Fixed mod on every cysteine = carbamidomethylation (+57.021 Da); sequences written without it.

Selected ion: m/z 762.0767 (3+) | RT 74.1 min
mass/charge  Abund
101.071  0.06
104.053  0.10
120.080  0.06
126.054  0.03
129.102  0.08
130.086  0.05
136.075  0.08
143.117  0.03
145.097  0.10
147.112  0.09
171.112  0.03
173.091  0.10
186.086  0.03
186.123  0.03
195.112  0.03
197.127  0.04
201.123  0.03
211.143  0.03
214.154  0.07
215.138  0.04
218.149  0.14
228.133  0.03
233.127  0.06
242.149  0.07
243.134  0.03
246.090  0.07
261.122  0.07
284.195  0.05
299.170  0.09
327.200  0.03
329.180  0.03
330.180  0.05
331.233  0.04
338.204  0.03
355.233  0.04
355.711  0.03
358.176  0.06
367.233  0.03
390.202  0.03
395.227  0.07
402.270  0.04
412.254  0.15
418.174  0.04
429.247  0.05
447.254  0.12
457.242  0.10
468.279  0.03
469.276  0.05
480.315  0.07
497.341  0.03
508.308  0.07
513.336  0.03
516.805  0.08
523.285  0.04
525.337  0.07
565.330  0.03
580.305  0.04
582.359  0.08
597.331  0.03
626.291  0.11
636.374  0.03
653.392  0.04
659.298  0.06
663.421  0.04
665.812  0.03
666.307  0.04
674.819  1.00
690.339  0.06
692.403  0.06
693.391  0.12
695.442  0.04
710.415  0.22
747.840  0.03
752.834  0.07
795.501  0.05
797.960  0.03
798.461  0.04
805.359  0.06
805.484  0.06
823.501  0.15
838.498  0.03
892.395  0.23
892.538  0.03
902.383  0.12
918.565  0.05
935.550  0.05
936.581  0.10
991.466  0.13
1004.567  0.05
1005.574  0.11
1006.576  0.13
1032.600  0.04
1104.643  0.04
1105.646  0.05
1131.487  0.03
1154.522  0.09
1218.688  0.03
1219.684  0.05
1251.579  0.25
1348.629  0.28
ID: QILGIQGLLPPYVSDQDTQAK
Probability: 0.99
Molecular formula: C102H166N26O33
Calculated mass: 2283.2111 Da
Explained intensity: 68%
Backbone bonds with an ion: 17 of 20
Protein: Malic enzyme (LOC116304475, A0A6P8ISW7)
Residues: 83-103
Order not fixed by the main ion series: Q1-I2, Q16-D17, T18-Q19
Matched peaks:
y1 147.112
y2 218.149
y4 447.254
y6 690.339
y7 805.359
y8 892.395
y9 991.466
y10 1154.522
y11 1251.579
y11 2+ 626.291
y12 1348.629
y12 2+ 674.819
b2 242.149
b3 355.233
b4 412.254
b5 525.337
b6 653.392
b7 710.415
b8 823.501
b9 936.581
y1-H2O 129.102
y1-NH3 130.086
y2-NH3 201.123
y3-NH3 329.180
y4-H2O 429.247
y12-H2O 2+ 665.812
y12-NH3 2+ 666.307
b3-NH3 338.204
b4-NH3 395.227
b5-NH3 508.308
b6-NH3 636.374
b7-H2O 692.403
b7-NH3 693.391
b8-H2O 805.484
b9-H2O 918.565
a1 101.071
a2 214.154
a5 497.341
a8 795.501
internal LG-CO 143.117
internal LG 171.112
internal QG 186.086
internal PP 195.112
internal LP 211.143
internal PY-CO 233.127
internal PY 261.122
internal ILG 284.195
internal GIQ 299.170
internal PPY 358.176
internal PPYV 457.242
internal PPYVSD 659.298
immonium Y 136.075

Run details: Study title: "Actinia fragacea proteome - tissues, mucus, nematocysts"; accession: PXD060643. The sample was prepared from Actinia fragacea. Sample details: extract: SDT buffer protein extract, trypsin digest. The digesting enzyme was trypsin. The mass spectrometer used for acquisition was Q Exactive HF.